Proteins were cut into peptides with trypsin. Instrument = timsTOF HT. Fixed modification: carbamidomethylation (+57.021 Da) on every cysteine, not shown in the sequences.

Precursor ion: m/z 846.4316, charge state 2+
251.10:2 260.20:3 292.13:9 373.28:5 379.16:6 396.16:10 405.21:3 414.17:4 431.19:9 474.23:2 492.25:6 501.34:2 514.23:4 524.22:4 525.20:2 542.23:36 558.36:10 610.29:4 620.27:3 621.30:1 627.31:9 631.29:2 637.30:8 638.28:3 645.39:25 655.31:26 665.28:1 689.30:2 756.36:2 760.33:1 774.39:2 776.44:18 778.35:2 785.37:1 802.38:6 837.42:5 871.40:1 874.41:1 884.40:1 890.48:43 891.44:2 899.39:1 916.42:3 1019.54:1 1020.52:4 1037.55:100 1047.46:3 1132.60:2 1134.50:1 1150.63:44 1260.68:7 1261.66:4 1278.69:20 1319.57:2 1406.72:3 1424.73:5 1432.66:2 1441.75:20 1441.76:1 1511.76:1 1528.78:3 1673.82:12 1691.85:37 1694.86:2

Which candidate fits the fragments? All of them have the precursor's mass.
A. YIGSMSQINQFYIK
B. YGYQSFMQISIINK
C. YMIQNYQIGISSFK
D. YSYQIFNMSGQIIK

Choose D, YSYQIFNMSGQIIK.

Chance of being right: 0.99
What each peak is: 1037.55 [y9], 1150.63 [y10], 890.48 [y8], 1691.85 [precursor], 542.23 [b4], 655.31 [b5], 645.39 [y6], 1278.69 [y11], 1441.75 [y12], 776.44 [y7], 396.16 [b3-H2O], 558.36 [y5], 627.31 [a5], 292.13 [internal YQ], 637.30 [b5-H2O], 1260.68 [y11-H2O], 802.38 [b6], 379.16 [internal SYQ], 492.25 [internal SYQI], 837.42 [precursor-H2O 2+], 1424.73 [y12-NH3], 373.28 [y3], 514.23 [a4], 524.22 [b4-H2O], 414.17 [b3], 1261.66 [y11-NH3], 1020.52 [y9-NH3], 1047.46 [b8], 405.21 [internal YQI], 638.28 [b5-NH3], 916.42 [b7], 1528.78 [y13], 260.20 [y2], 1319.57 [b11], 774.39 [a6], 1432.66 [b12], 525.20 [b4-NH3], 251.10 [b2], 501.34 [y4], 899.39 [b7-NH3], 1511.76 [y13-NH3], 1134.50 [b9], 1019.54 [y9-H2O]